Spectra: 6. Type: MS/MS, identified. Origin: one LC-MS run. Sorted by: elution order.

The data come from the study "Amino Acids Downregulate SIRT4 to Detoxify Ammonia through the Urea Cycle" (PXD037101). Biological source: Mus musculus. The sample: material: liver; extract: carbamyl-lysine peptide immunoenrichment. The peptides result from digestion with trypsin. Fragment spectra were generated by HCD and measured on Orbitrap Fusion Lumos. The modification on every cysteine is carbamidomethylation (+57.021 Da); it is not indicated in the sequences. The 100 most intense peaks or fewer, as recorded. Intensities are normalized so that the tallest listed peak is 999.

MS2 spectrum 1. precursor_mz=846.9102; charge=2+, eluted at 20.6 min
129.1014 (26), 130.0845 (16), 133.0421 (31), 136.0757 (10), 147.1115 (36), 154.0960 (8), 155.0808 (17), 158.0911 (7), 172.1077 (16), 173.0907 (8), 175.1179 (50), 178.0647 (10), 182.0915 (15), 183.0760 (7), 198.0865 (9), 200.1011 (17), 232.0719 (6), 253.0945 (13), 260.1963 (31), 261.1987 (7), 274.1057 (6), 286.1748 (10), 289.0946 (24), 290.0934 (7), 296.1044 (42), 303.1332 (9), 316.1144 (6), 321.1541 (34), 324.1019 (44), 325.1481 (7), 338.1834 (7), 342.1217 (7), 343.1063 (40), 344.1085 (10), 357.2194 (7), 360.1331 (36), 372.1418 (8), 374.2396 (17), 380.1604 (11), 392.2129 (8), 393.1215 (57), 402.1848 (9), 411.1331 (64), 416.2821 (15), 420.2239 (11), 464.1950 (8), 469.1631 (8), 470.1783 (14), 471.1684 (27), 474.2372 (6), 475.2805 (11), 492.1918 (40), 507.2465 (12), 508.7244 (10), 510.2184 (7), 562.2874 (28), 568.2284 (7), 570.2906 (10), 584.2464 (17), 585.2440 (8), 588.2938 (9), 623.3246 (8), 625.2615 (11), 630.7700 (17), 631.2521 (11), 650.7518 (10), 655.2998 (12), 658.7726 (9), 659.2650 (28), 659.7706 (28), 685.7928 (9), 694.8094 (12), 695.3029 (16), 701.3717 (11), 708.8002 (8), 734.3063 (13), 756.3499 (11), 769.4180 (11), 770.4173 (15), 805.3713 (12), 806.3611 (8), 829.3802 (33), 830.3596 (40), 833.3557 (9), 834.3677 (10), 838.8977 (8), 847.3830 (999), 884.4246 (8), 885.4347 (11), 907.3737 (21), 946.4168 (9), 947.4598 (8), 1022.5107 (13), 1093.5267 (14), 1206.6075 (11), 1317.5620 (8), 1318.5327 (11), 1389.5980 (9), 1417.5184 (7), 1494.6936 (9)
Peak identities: y1 = 147.1115, y2 = 260.1963, y4 = 416.2821, y7 = 769.4180, y8 = 884.4246, b2 = 200.1011, b3 = 360.1331, y1-H2O = 129.1014, y1-NH3 = 130.0845, b2-H2O = 182.0915, b2-NH3 = 183.0760, b3-H2O = 342.1217, b3-NH3 = 343.1063, b4-H2O = 470.1783, b4-NH3 = 471.1684, b5-NH3 = 584.2464, b8-NH3 = 907.3737, b12-H2O(2+) = 658.7726, b12-NH3(2+) = 659.2650, b13-NH3(2+) = 708.8002, a2 = 172.1077, int(DHTD) = 469.1631, imm. C(cam) = 133.0421, y2 isotope = 261.1987, b3-NH3 isotope = 344.1085, b12-NH3(2+) isotope = 659.7706
Peptide call: QACQLAHDHTDGVIK, 0.90
Chemical formula: C70H113N23O24S | Mass error: +0.5 ppm | Observed mass: 1691.806 Da | Order not fixed by the main ion series: Q1-A2, Q4-H7, H9-D11, G12-V13

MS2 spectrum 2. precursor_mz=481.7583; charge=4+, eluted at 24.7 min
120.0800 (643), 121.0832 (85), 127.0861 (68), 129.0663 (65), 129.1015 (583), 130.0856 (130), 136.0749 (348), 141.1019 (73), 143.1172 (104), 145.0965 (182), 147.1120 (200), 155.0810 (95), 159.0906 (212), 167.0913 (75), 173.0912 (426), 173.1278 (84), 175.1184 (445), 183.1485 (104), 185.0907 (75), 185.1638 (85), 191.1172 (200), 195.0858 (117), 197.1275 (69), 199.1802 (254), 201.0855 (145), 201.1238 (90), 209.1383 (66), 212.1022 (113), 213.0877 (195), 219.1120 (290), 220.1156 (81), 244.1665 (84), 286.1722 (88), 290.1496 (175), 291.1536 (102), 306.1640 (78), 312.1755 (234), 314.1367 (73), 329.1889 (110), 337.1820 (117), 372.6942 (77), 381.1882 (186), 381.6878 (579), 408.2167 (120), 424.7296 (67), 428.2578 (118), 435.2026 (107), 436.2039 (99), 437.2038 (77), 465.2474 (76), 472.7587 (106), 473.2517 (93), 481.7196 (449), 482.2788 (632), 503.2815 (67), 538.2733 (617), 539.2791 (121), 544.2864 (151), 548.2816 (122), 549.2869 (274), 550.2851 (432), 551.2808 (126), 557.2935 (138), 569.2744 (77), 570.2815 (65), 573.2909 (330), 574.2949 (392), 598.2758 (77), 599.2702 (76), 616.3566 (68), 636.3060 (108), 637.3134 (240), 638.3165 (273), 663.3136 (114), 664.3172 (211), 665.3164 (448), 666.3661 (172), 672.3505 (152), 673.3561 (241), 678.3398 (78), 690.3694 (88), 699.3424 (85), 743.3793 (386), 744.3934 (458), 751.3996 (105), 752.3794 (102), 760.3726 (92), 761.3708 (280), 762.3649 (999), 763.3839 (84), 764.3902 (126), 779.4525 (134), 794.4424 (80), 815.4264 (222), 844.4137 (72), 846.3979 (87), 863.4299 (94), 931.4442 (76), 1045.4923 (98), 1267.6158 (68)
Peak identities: y1 = 175.1184, y2 = 312.1755, y4 = 538.2733, y5 = 666.3661, y6 = 779.4525, y10 = 1267.6158, y12(2+) = 752.3794, b6(2+) = 329.1889, b10(2+) = 573.2909, y12-H2O(2+) = 743.3793, a2 = 199.1802, imm. W = 159.0906, y4 isotope = 539.2791
Peptide call: LLGHHVNGMWLKPEHR, 0.90
Chemical formula: C87H134N28O20S | Mass error: -0.5 ppm | Protein's organism: Mus musculus | Observed mass: 1923.004 Da | Order not fixed by the main ion series: L1-H4, H5-V6, N7-W10, P13-E14

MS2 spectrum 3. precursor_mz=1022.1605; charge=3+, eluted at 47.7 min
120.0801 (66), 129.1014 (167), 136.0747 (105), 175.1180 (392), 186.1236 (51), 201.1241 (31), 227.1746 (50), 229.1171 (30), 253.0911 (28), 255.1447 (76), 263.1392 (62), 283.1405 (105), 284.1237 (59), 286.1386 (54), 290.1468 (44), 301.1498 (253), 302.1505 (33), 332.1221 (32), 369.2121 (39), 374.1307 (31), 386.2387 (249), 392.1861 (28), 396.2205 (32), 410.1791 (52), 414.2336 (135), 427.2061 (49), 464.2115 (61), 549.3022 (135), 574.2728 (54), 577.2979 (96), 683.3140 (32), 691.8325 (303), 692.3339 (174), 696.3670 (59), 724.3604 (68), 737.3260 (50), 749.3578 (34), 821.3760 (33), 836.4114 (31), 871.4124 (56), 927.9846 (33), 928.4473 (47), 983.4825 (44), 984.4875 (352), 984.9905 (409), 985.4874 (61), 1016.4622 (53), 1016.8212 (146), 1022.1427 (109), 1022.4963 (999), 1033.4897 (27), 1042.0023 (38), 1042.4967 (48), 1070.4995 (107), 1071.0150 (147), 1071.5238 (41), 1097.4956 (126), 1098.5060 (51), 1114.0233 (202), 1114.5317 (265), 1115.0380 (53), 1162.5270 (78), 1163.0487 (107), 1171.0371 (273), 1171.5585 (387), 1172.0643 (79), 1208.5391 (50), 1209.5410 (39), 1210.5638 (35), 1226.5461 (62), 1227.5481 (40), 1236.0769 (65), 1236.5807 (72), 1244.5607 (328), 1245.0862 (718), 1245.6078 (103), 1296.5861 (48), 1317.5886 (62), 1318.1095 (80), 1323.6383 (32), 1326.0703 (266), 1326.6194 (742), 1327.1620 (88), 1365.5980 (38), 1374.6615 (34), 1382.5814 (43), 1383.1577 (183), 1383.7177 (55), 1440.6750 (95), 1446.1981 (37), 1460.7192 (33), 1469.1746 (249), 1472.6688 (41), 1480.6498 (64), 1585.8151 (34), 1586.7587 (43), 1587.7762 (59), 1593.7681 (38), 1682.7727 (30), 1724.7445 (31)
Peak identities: y1 = 175.1180, y2 = 290.1468, y3 = 427.2061, y4 = 574.2728, y5 = 737.3260, y6 = 836.4114, y7 = 983.4825, y9 = 1226.5461, y10(2+) = 691.8325, y11(2+) = 749.3578, y13(2+) = 871.4124, y16(2+) = 1042.0023, y17(2+) = 1070.4995, y18(2+) = 1114.0233, y19(2+) = 1171.0371, b2 = 186.1236, b3 = 301.1498, b4 = 414.2336, b5 = 577.2979, b6 = 724.3604, b10 = 1097.4956, b11 = 1210.5638, b12 = 1323.6383, b17(2+) = 984.4875, y3-NH3 = 410.1791, y9-H2O = 1208.5391, y10-NH3(2+) = 683.3140, y11-NH3 = 1480.6498, y12-NH3 = 1593.7681, y16-NH3(2+) = 1033.4897, y19-NH3(2+) = 1162.5270, y20-NH3(2+) = 1236.0769, y21-NH3(2+) = 1317.5886, b3-H2O = 283.1405, b3-NH3 = 284.1237, b4-H2O = 396.2205, b7-NH3 = 821.3760, a4 = 386.2387, a5 = 549.3022, a6 = 696.3670, parent-NH3(3+) = 1016.4622, int(GDI) = 286.1386, int(NSGD) = 374.1307, imm. F = 120.0801, imm. Y = 136.0747, b3 isotope = 302.1505, y10(2+) isotope = 692.3339, b17(2+) isotope = 984.9905, b17(2+) 2nd isotope = 985.4874, y16(2+) isotope = 1042.4967, b10 isotope = 1098.5060, y18(2+) isotope = 1114.5317, y18(2+) 2nd isotope = 1115.0380, y9-H2O isotope = 1209.5410, y9 isotope = 1227.5481, y20-NH3(2+) isotope = 1236.5807
Peptide call: KGDIYFNSGDLLMIDRENFVYFHDR, 0.99
Chemical formula: C139H202N36O41S | Mass error: +1.6 ppm | Protein's organism: Mus musculus | Observed mass: 3063.460 Da | Order not fixed by the main ion series: K1-G2, M13-I14

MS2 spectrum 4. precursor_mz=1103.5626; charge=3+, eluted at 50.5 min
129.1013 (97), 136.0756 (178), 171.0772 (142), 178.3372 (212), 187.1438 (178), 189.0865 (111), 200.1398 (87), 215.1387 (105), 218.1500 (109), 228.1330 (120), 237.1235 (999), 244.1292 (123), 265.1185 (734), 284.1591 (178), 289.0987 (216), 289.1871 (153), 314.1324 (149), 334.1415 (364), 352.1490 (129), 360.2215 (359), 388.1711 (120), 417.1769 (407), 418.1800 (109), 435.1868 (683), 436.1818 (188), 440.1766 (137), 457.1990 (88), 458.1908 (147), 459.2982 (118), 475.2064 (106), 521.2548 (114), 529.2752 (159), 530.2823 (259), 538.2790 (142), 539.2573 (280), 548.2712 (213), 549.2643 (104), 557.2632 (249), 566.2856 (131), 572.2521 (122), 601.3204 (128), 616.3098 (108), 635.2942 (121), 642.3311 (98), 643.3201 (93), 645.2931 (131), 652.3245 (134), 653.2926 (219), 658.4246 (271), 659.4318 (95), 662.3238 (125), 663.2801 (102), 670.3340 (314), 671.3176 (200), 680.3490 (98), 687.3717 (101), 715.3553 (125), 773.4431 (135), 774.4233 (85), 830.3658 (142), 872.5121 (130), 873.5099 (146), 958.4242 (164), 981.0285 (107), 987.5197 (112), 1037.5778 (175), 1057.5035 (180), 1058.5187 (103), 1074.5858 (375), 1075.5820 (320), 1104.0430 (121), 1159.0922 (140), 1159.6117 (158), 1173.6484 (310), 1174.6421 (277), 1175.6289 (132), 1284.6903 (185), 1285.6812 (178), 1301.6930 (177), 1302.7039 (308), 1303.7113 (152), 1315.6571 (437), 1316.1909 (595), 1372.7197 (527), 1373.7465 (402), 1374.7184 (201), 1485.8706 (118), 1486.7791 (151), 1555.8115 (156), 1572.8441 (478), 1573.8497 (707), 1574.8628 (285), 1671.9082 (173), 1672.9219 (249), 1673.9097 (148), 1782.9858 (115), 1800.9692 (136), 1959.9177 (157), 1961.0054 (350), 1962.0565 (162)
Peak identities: y2 = 218.1500, y3 = 289.1871, y4 = 360.2215, y5 = 459.2982, y7 = 658.4246, y8 = 773.4431, y9 = 872.5121, y11 = 1074.5858, y12 = 1173.6484, y13 = 1301.6930, y14 = 1372.7197, y16 = 1572.8441, y17 = 1671.9082, b2 = 265.1185, b3 = 352.1490, b5 = 566.2856, y1-H2O = 129.1013, y2-H2O = 200.1398, y11-NH3(2+) = 529.2752, y13-NH3 = 1284.6903, y16-NH3 = 1555.8115, y18-NH3 = 1782.9858, b3-H2O = 334.1415, b4-H2O = 435.1868, b5-H2O = 548.2712, b6-H2O = 662.3238, a2 = 237.1235, int(GSV) = 244.1292, int(PTD) = 314.1324, imm. Y = 136.0756, y7 isotope = 659.4318, y9 isotope = 873.5099, y11 isotope = 1075.5820, y12 isotope = 1174.6421, y16 isotope = 1573.8497, y16 2nd isotope = 1574.8628, y17 isotope = 1672.9219
Peptide call: TYSTINPTDGSVICQVSLAQVSDVDKAVAAAK, 0.99
Chemical formula: C141H234N38O51S | Mass error: +1.6 ppm | Protein's organism: Mus musculus | Observed mass: 3307.666 Da | Order not fixed by the main ion series: T1-Y2, T4-I5, N6-Q15, S17-L18, S22-D23, K26-A27, A31-K32

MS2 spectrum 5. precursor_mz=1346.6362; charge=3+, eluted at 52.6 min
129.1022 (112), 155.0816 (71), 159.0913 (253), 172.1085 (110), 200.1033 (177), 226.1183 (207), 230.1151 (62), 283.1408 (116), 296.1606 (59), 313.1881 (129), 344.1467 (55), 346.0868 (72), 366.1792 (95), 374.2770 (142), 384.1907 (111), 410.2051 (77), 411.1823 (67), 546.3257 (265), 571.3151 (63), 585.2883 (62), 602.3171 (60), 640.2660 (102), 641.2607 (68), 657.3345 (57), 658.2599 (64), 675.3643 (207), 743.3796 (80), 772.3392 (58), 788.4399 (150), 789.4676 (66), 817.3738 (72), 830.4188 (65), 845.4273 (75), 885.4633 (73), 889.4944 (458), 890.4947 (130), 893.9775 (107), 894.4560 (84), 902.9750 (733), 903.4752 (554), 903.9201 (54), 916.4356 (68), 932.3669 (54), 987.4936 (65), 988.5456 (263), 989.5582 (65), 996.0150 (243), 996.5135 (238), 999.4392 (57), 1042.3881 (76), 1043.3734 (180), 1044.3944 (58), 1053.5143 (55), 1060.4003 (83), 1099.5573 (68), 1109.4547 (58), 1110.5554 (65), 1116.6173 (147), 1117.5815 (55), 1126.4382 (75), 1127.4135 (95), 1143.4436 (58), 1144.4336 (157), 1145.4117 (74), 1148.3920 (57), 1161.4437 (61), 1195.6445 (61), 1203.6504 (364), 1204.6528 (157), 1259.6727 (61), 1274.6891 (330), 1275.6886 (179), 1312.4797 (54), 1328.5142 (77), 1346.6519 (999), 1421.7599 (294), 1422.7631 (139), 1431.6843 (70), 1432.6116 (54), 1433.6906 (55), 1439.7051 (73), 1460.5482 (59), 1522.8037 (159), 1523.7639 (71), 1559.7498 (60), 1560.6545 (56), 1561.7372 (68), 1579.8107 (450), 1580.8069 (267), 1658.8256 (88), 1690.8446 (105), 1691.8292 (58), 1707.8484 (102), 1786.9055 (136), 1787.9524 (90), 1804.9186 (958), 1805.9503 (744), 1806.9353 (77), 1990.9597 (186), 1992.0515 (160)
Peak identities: y3 = 374.2770, y5 = 546.3257, y6 = 675.3643, y7 = 788.4399, y8 = 889.4944, y9 = 988.5456, y10 = 1116.6173, y11 = 1203.6504, y12 = 1274.6891, y13 = 1421.7599, y14 = 1522.8037, y15 = 1579.8107, y17 = 1804.9186, y17(2+) = 902.9750, y18(2+) = 996.0150, y19(2+) = 1053.5143, y31(2+) = 1690.8446, b2 = 200.1033, b3 = 313.1881, b6 = 658.2599, b9 = 1060.4003, b10 = 1161.4437, y1-H2O = 129.1022, y16-H2O(2+) = 845.4273, y17-H2O = 1786.9055, y17-NH3 = 1787.9524, y17-H2O(2+) = 893.9775, y17-NH3(2+) = 894.4560, y18-NH3(2+) = 987.4936, b3-NH3 = 296.1606, b4-H2O = 410.2051, b4-NH3 = 411.1823, b6-H2O = 640.2660, b9-H2O = 1042.3881, b9-NH3 = 1043.3734, b10-H2O = 1143.4436, b10-NH3 = 1144.4336, b12-H2O = 1328.5142, b13-NH3 = 1460.5482, a2 = 172.1085, int(PQ) = 226.1183, int(PQG) = 283.1408, int(IDD) = 344.1467, int(DDD) = 346.0868, imm. W = 159.0913, y8 isotope = 890.4947, y17(2+) isotope = 903.4752, y18(2+) isotope = 996.5135, y11 isotope = 1204.6528, y12 isotope = 1275.6886, y13 isotope = 1422.7631, y15 isotope = 1580.8069
Peptide call: QAIDDDCNQTGQMTAGLLDWPQGTFASQVTLEGDKVK, 0.99
Chemical formula: C171H269N47O62S2 | Mass error: +2.1 ppm | Observed mass: 4036.887 Da | Order not fixed by the main ion series: Q1-A2, C7-Q9, G11-L18, P21-Q22, G33-D34, K35-K37

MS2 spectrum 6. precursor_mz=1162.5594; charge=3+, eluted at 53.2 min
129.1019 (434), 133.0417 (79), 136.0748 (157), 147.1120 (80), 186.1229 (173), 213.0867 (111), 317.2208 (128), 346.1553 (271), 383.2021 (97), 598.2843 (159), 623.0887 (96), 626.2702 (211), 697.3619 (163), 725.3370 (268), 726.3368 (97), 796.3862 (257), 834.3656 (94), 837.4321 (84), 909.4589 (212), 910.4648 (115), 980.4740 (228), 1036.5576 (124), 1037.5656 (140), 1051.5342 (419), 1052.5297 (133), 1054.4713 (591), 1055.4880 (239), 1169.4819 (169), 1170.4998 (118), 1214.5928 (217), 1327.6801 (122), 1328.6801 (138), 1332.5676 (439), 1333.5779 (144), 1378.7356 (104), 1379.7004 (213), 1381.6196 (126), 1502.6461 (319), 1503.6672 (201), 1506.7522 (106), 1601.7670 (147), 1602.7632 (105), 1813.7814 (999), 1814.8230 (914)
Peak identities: y8 = 1054.4713, y9 = 1169.4819, y10 = 1332.5676, y12 = 1502.6461, b6 = 626.2702, b7 = 725.3370, b8 = 796.3862, b9 = 909.4589, b11 = 1051.5342, b12 = 1214.5928, b13 = 1327.6801, a2 = 129.1019, int(GK) = 186.1229, int(PD) = 213.0867, int(CGK) = 346.1553, imm. C(cam) = 133.0417, imm. Y = 136.0748, b7 isotope = 726.3368, b9 isotope = 910.4648, b11 isotope = 1052.5297, b13 isotope = 1328.6801, y10 isotope = 1333.5779
Peptide call: GVTACHVALAAYLCGKPDVAVYDGSWSEWFR, 0.90
Chemical formula: C158H229N41O45S2 | Mass error: +6.6 ppm | Protein's organism: Mus musculus | Observed mass: 3484.656 Da | Order not fixed by the main ion series: G1-H6, C14-V19, A20-V21, G24-R31